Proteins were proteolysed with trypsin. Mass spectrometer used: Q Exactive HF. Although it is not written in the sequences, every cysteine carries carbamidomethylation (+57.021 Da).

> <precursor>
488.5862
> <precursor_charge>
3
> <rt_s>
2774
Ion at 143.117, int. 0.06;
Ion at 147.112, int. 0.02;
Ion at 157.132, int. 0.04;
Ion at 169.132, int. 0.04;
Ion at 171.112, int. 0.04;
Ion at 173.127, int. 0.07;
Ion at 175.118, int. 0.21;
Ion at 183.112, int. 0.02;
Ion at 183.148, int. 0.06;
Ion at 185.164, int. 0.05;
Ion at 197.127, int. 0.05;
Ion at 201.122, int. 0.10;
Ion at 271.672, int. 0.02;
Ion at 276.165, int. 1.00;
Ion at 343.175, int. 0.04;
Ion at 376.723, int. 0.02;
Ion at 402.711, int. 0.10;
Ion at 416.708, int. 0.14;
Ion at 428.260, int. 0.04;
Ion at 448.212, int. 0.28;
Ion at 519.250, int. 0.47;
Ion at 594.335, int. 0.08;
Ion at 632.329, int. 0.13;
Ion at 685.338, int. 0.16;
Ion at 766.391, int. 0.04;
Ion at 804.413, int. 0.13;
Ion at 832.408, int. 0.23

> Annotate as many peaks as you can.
[(175.12, "y1 +R"), (276.17, "y2 +T"), (448.21, "y4 +GD"), (519.25, "y5 +A"), (632.33, "y6 +L"), (428.26, "b4"), (685.34, "b6 +PC"), (343.18, "b6^2+"), (832.41, "b7 +F"), (416.71, "b7^2+"), (804.41, "a7")]

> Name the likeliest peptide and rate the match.
SARIPCFLAGDTR
Confidence: confident, 99%